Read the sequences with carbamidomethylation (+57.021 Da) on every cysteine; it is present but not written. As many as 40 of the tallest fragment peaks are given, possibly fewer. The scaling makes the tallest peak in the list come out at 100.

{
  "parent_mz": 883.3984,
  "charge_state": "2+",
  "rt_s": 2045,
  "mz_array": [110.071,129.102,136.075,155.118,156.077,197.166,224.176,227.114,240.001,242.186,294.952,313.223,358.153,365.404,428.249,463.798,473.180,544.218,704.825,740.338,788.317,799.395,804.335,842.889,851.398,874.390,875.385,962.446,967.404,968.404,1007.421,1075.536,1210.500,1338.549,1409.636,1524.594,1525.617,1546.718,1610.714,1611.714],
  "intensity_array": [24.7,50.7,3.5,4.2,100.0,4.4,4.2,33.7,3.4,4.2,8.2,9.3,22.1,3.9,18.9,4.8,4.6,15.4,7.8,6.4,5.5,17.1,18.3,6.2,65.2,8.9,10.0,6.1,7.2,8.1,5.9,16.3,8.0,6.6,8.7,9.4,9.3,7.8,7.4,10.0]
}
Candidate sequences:
1. KIADENGAYLM(+15.99)ADMAH [0.99]
Modifications: oxidation on M11
Calculated monoisotopic mass: 1764.7811 Da
Error: +0.6 ppm
Share of listed intensity explained: 77%
Protein: Serine hydroxymethyltransferase, cytosolic (SHMT1, P34896)
Position in protein: 216-231
Taxon: Homo sapiens
Residues whose order the peaks leave open: K1-I2, E5-A8
Peaks accounted for: 156.077 -> y1; 227.114 -> y2; 358.153 -> y3; 473.180 -> y4; 544.218 -> y5; 804.335 -> y7; 967.404 -> y8; 1338.549 -> y12; 1524.594 -> y14; 242.186 -> b2; 313.223 -> b3; 428.249 -> b4; 799.395 -> b8; 962.446 -> b9; 1075.536 -> b10; 704.825 -> b13(2+); 1610.714 -> b15; 740.338 -> y7-64; 224.176 -> b2-18; 1546.718 -> b15-64; 851.398 -> precursor-64(2+); 874.390 -> precursor-18(2+); 110.071 -> imm. H; 136.075 -> imm. Y; 968.404 -> y8 M+1; 1611.714 -> b15 M+1

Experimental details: The analysed material came from Homo sapiens. Method used for fragmentation: HCD.